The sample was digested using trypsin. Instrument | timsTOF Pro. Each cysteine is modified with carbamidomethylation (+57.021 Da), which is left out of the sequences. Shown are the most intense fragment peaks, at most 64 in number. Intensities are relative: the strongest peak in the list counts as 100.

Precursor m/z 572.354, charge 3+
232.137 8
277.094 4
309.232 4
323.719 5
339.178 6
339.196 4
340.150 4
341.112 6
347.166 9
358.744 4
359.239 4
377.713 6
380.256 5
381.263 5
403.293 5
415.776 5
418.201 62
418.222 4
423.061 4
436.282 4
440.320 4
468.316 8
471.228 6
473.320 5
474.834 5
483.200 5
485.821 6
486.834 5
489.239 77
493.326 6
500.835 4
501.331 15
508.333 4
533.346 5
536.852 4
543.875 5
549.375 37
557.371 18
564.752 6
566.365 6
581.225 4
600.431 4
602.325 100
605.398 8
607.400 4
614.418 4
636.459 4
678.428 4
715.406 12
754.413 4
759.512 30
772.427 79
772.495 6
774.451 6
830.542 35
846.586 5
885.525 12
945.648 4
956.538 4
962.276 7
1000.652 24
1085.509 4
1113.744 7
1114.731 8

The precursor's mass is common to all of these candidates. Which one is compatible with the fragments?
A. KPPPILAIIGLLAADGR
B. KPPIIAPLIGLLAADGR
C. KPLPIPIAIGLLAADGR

KPLPIPIAIGLLAADGR, labeled C.

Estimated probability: 99%
Matched peaks:
y2+	232.137
b6++	323.719
y3+	347.166
y8-H2O++	377.713
b7++	380.256
b8++	415.776
y4+	418.201
y5-H2O+	471.228
y5+	489.239
b10++	500.835
b5+	549.375
b11++	557.371
p-H2O+++	566.365
y6+	602.325
b12-NH3++	605.398
y7+	715.406
y8-H2O+	754.413
b7+	759.512
y8+	772.427
b8+	830.542
y9+	885.525
y10+	956.538
b10+	1000.652
b11+	1113.744